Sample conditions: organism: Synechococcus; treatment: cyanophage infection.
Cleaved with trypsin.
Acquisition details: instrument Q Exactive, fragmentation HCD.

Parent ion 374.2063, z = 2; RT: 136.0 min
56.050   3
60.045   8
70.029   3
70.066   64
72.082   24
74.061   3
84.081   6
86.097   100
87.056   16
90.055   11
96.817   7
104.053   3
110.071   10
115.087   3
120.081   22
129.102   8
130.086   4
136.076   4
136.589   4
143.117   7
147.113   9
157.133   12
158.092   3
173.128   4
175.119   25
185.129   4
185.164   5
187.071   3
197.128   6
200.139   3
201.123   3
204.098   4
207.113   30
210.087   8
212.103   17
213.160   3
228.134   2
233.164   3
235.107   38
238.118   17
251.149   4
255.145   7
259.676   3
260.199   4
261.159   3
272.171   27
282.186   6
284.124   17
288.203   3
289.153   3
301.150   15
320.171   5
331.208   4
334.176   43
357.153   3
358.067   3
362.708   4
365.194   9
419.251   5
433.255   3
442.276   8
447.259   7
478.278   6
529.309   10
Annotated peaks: y1 90.055; y2 204.098; y3 301.150; b2 235.107; b3 334.176; b4 447.259; y2-NH3 187.071; y3-NH3 284.124; a1 60.045; a2 207.113; internal VL-CO 185.164; internal PN 212.103; internal VL 213.160; immonium P 70.066; immonium V 72.082; immonium L/I 86.097; immonium N 87.056; immonium F 120.081
Assignment: SFVLPNA, 0.95
PTMs: none
Molecular formula: C35H54N8O10
Monoisotopic mass: 746.3963 Da
Error: +2.3 ppm
Share of listed intensity explained: 60%
Bonds covered: 5 of 6
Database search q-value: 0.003
Measured neutral mass: 746.398 Da